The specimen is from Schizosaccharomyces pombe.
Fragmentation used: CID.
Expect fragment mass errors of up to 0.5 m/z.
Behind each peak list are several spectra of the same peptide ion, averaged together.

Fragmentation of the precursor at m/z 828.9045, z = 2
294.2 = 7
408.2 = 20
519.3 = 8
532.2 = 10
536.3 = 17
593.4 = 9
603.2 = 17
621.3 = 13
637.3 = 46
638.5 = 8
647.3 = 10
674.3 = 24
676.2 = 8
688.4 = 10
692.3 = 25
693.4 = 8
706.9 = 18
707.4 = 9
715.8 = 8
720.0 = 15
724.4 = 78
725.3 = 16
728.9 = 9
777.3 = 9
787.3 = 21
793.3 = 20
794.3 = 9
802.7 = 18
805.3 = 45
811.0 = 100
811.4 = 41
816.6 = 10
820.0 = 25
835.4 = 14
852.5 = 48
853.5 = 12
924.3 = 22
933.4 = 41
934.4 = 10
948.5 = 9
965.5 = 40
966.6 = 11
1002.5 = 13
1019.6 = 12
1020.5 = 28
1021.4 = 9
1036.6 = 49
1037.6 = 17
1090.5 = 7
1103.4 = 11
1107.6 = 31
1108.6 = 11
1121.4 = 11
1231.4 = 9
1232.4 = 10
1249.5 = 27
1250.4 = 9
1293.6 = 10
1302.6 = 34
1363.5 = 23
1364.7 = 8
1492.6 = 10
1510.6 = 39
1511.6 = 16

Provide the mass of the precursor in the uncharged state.
1655.794 Da, i.e. (m/z − 1.00728) × 2.

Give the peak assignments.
{"294.2": "y2", "408.2": "y3", "536.3": "y4", "637.3": "y5", "724.4": "y6", "852.5": "y7", "965.5": "y8", "1036.6": "y9", "1107.6": "y10", "1293.6": "y11", "647.3": "y11^2", "728.9": "y12^2", "621.3": "b5", "692.3": "b6", "805.3": "b7", "933.4": "b8", "1020.5": "b9", "1121.4": "b10", "1249.5": "b11", "1363.5": "b12", "1510.6": "b13", "707.4": "y6-17", "835.4": "y7-17", "948.5": "y8-17", "1090.5": "y10-17", "720.0": "y12-18^2", "532.2": "b4-18", "603.2": "b5-18", "674.3": "b6-18", "787.3": "b7-18", "1002.5": "b9-18", "1492.6": "b13-18", "820.0": "prec-18^2", "693.4": "b6 M+1", "725.3": "y6 M+1", "853.5": "y7 M+1", "934.4": "b8 M+1", "966.6": "y8 M+1", "1021.4": "b9 M+1", "1037.6": "y9 M+1", "1108.6": "y10 M+1", "1250.4": "b11 M+1", "1364.7": "b12 M+1", "1511.6": "b13 M+1"}

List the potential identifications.
1. EAYWAALQSTQNFK, 0.99

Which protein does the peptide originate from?
Carbamoyl phosphate synthase arginine-specific large chain, mitochondrial (arg4, O94313), residues 1002 to 1015.

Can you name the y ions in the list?
y2, y3, y4, y5, y6, y7, y8, y9, y10, y11 and y12.

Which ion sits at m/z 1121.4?
That peak, m/z 1121.4, is b10: the first 10 residues (EAYWAALQST), charge 1+.

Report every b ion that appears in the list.
b5, b6, b7, b8, b9, b10, b11, b12 and b13.